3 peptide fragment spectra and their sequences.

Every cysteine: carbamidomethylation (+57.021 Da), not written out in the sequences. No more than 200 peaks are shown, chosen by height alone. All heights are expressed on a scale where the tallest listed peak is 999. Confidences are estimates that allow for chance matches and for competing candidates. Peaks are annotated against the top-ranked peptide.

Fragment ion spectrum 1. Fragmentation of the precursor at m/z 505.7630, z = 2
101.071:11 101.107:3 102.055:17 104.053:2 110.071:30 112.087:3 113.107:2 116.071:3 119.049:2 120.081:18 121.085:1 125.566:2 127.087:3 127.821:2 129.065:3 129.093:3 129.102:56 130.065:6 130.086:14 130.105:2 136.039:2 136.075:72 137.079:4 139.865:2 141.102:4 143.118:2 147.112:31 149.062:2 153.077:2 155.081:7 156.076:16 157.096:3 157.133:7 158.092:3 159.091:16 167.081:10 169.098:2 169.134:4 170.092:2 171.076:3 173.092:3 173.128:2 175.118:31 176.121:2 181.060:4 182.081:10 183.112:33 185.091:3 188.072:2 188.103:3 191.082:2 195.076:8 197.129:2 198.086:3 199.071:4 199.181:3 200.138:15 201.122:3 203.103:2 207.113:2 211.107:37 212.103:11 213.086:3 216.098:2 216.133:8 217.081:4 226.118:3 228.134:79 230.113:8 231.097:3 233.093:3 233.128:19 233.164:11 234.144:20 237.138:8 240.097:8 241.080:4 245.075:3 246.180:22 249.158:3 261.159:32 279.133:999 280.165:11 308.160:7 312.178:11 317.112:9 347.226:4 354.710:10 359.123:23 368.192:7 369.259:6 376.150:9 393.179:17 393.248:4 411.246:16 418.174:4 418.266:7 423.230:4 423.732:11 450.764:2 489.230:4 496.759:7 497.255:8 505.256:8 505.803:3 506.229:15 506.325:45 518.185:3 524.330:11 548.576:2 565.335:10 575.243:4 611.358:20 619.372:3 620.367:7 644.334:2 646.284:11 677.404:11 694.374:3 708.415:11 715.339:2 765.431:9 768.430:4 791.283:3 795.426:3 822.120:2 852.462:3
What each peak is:
147.112 → y1
234.144 → y2
347.226 → y3
418.266 → y4
565.335 → y5
694.374 → y6
795.426 → y7
216.098 → b2
129.102 → y1-H2O
130.086 → y1-NH3
216.133 → y2-H2O
201.122 → y4-NH3(2+)
198.086 → b2-H2O
199.071 → b2-NH3
575.243 → b5-H2O
646.284 → b6-H2O
101.071 → a1
188.103 → a2
496.759 → precursor-H2O(2+)
497.255 → precursor-NH3(2+)
101.107 → imm(K)
102.055 → imm(E)
120.081 → imm(F)
121.085 → imm(F) isotope
130.105 → y1-H2O isotope
Call: QSTEFAISK - very likely
Formula: C44H71N11O16
Theoretical neutral mass: 1009.5080 Da
Matched intensity: 12%
Neutral mass: 1009.511 Da

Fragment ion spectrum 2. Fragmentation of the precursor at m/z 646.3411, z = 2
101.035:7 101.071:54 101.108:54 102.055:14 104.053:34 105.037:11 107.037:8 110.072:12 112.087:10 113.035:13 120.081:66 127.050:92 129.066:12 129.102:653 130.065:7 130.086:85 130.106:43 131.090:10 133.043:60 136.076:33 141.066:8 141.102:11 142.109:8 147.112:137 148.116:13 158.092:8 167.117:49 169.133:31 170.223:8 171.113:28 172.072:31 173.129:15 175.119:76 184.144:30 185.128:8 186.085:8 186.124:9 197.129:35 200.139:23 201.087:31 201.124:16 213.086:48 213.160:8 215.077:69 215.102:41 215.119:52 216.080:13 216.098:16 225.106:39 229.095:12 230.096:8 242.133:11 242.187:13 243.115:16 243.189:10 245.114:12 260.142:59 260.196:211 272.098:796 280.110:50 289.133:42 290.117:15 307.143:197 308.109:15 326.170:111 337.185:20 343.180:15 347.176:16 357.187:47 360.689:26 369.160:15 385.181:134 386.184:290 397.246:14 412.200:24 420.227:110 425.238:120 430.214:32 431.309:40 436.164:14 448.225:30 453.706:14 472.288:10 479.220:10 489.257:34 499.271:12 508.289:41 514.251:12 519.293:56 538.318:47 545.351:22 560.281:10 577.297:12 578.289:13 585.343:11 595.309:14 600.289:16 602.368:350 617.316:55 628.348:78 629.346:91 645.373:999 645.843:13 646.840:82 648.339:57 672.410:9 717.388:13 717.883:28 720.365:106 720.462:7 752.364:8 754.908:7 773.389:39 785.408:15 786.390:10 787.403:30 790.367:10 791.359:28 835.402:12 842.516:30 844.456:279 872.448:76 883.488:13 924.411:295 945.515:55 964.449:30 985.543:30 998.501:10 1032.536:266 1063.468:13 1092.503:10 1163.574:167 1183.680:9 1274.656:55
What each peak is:
147.112 → y1
307.143 → y2
420.227 → y3
519.293 → y4
648.339 → y5
844.456 → y7
945.515 → y8
1032.536 → y9
1163.574 → y10
260.142 → b2
347.176 → b3
448.225 → b4
773.389 → b7
872.448 → b8
985.543 → b9
129.102 → y1-H2O
130.086 → y1-NH3
289.133 → y2-H2O
290.117 → y2-NH3
242.133 → b2-H2O
243.115 → b2-NH3
430.214 → b4-H2O
101.108 → a1
326.170 → internal PVE
425.238 → internal PVEV
538.318 → internal PVEVL
102.055 → imm(E)
104.053 → imm(M)
133.043 → imm(C(cam))
130.106 → y1-H2O isotope
131.090 → y1-NH3 isotope
148.116 → y1 isotope
Call: KMSTPVEVLCK - near certain
Formula: C55H98N14O17S2
Theoretical neutral mass: 1290.6676 Da
Matched intensity: 35%
Neutral mass: 1290.668 Da

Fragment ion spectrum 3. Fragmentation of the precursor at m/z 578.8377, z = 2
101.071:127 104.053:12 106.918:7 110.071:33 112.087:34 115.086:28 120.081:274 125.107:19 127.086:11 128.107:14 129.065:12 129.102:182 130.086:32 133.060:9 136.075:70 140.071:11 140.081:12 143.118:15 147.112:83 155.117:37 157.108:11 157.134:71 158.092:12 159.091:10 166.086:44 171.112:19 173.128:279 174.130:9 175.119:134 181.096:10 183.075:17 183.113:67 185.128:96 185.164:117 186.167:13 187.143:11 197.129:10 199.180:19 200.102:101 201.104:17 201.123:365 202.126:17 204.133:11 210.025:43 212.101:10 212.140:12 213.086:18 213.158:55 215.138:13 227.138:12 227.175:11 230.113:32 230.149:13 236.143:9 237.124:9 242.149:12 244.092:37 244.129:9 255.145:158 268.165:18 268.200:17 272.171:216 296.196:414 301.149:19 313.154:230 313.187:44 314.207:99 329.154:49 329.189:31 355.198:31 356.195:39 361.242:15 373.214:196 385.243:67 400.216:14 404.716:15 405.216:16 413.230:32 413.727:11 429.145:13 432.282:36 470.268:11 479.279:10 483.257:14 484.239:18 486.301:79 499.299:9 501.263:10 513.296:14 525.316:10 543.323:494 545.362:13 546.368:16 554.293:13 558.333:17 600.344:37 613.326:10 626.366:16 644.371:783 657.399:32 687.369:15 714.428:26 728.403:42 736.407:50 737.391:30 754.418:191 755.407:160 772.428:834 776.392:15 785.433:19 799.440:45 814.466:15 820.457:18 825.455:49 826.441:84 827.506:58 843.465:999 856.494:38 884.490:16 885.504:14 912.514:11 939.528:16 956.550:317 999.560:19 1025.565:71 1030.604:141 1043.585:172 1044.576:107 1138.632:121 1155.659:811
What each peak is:
175.119 → y1
272.171 → y2
373.214 → y3
486.301 → y4
543.323 → y5
644.371 → y6
772.428 → y7
843.465 → y8
956.550 → y9
1043.585 → y10
201.123 → b2
314.207 → b3
385.243 → b4
513.296 → b5
885.504 → b9
157.108 → y1-H2O
158.092 → y1-NH3
255.145 → y2-NH3
356.195 → y3-NH3
525.316 → y5-H2O
626.366 → y6-H2O
754.418 → y7-H2O
755.407 → y7-NH3
825.455 → y8-H2O
826.441 → y8-NH3
413.230 → y8-H2O(2+)
939.528 → y9-NH3
470.268 → y9-NH3(2+)
1025.565 → y10-H2O
183.113 → b2-H2O
296.196 → b3-H2O
173.128 → a2
143.118 → internal GL-CO
157.134 → internal LA-CO
171.112 → internal GL
185.128 → internal LA
187.143 → internal LT-CO
197.129 → internal LT-H2O
200.102 → internal AQ
212.101 → internal QT-H2O
215.138 → internal LT
230.113 → internal QT
301.149 → internal AQT
313.187 → internal LAQ
400.216 → internal SLAQ
101.071 → imm(Q)
112.087 → imm(R-NH3)
174.130 → a2 isotope
201.104 → internal AQ isotope
202.126 → b2 isotope
413.727 → y8-H2O(2+) isotope
Call: LSLAQTGLTPR - near certain
Formula: C50H89N15O16
Theoretical neutral mass: 1155.6612 Da
Matched intensity: 66%
Neutral mass: 1155.661 Da

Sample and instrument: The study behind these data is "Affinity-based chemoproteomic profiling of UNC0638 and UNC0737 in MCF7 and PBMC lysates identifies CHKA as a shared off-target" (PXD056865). Taxonomy: Homo sapiens. Affinity-based chemoproteomics was used to find protein targets of the G9a/GLP inhibitor UNC0638 and its inactive control UNC0737. A biotinylated UNC0638 analogue on streptavidin beads enriched binders from MCF7 or PBMC lysates pre-incubated with DMSO, UNC0638 or UNC0737 as competitors. The sample was digested using trypsin. The instrument in this experiment was Q Exactive. Fragments with a clear isotope pattern were recalculated as singly charged ions.